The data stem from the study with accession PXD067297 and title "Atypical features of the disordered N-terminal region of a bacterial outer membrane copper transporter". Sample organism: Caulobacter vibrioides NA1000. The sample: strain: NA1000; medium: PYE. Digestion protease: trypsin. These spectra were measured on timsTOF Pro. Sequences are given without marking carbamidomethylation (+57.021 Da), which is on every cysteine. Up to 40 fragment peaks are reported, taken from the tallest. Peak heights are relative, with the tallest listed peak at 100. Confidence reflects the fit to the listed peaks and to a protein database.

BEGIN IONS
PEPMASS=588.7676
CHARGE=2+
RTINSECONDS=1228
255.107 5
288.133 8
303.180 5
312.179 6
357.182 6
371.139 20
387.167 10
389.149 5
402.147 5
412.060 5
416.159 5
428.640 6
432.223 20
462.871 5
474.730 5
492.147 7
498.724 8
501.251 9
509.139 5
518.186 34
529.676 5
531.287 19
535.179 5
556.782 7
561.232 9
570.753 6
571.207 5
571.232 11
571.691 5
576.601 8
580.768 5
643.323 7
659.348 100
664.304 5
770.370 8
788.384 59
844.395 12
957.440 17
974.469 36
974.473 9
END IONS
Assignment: DSWEAGVEQR
Reliability: 99%
Lower-ranked matches: -
Molecular formula: C49H73N15O19; Calculated mass: 1175.5207 Da; Error: -0.1 ppm; Explained intensity: 65%; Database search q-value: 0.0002; Measured neutral mass: 1175.521 Da; Specificity: one end was not made by the enzyme; Order not shown by the fragments: D1-S2, A5-G6, Q9-R10
Annotation: 303.180 y2+ | 371.139 b3-H2O+ | 387.167 internal-WEA | 389.149 b3+ | 432.223 y3+ | 518.186 b4+ | 531.287 y4+ | 571.207 b5-H2O+ | 659.348 y6+ | 770.370 y7-H2O+ | 788.384 y7+ | 957.440 y8-NH3+ | 974.469 y8+